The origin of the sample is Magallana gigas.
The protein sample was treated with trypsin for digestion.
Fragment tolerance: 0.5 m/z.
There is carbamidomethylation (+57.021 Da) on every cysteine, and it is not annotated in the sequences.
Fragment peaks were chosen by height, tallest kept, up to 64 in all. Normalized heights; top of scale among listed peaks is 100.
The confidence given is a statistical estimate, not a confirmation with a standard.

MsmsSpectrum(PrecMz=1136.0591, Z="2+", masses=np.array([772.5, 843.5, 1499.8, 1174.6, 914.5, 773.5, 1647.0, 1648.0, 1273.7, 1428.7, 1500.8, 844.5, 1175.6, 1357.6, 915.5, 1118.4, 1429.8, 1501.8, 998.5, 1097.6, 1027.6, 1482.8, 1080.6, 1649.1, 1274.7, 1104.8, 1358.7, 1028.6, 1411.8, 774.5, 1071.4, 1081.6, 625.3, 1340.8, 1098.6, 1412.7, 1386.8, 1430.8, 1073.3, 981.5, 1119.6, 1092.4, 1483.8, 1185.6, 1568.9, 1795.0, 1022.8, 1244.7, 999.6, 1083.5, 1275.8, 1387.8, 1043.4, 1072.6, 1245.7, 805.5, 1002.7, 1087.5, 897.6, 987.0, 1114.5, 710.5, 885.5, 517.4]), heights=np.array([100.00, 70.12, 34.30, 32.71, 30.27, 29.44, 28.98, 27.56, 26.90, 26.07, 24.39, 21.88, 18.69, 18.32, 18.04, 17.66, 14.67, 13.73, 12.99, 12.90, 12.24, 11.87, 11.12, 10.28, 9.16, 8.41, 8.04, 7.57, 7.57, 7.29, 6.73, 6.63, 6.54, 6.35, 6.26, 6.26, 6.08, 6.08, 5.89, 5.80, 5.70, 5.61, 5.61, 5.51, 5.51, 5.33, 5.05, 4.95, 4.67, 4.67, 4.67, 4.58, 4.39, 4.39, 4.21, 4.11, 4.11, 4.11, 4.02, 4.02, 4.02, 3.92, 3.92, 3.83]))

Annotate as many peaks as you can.
517.4	y4
772.5	y7
843.5	y8
914.5	y9
1027.6	y10
1174.6	y11
1273.7	y12
1386.8	y13
1647.0	y15
625.3	b5
885.5	b7
998.5	b8
1097.6	b9
1244.7	b10
1357.6	b11
1428.7	b12
1499.8	b13
981.5	b8-NH3
1080.6	b9-NH3
1340.8	b11-NH3
1411.8	b12-NH3
1482.8	b13-NH3
1568.9	a14
773.5	y7 M+1
844.5	y8 M+1
915.5	y9 M+1
999.6	b8 M+1
1028.6	y10 M+1
1081.6	b9-NH3 M+1
1098.6	b9 M+1
1175.6	y11 M+1
1245.7	b10 M+1
1274.7	y12 M+1
1358.7	b11 M+1
1387.8	y13 M+1
1412.7	b12-NH3 M+1
1429.8	b12 M+1
1483.8	b13-NH3 M+1
1500.8	b13 M+1
1648.0	y15 M+1

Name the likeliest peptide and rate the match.
NAEYM[Oxidation]PYIVFLAAPSADVQR (secure)

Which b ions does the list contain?
b5, b7, b8, b9, b10, b11, b12 and b13.

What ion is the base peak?
At m/z 772.5: y7, corresponding to the last 7 residues (PSADVQR), charge 1+.